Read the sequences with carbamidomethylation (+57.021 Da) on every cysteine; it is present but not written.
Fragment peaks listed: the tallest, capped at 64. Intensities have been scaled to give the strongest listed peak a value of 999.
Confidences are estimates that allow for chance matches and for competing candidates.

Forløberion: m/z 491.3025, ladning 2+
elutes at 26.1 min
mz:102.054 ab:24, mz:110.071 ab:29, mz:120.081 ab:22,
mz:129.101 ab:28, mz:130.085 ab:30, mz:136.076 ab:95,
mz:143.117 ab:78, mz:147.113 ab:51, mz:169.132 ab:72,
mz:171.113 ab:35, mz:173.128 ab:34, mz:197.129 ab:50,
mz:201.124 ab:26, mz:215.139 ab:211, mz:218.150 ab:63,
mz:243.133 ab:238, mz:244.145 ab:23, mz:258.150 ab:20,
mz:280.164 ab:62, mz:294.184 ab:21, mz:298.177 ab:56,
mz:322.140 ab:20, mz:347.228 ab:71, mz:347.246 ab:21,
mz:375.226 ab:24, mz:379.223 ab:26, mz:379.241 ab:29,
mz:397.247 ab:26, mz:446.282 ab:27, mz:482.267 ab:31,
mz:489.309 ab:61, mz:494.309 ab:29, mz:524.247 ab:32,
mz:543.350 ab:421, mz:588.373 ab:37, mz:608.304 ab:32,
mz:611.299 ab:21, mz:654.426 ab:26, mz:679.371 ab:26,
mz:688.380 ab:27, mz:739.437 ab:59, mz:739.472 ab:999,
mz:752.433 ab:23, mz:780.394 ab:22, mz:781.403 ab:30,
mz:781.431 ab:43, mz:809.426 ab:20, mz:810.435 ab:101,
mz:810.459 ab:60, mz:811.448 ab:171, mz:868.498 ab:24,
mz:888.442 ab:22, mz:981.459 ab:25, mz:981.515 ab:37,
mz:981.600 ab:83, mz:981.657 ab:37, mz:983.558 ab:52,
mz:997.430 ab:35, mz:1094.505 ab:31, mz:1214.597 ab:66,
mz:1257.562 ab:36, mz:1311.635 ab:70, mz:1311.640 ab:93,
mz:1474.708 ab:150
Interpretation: IEPVPVTVK (prob. 95%)
Modifications: none
Calculated monoisotopic mass: 980.5906 Da
Precursor mass error: -0.2 ppm
From protein: Muc22p (MUC22, A0A922IQH8)
Species: Schistosoma haematobium
Observed mass: 980.590 Da
Identified fragments:
102.054	imm(E)
129.101	y1-H2O
130.085	y1-NH3
147.113	y1
169.132	internal-PV-CO
173.128	internal-VT-CO
197.129	internal-PV
201.124	internal-VT
215.139	a2
243.133	b2
280.164	internal-PVT-H2O
298.177	internal-PVT
347.228	y3
397.247	internal-VPVT
543.350	y5
739.472	y7
981.600	prec

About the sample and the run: The sample derives from Schistosoma haematobium. Recorded for this sample: strain: Egyptian strain. The sample was digested using trypsin. The instrument was TripleTOF 5600.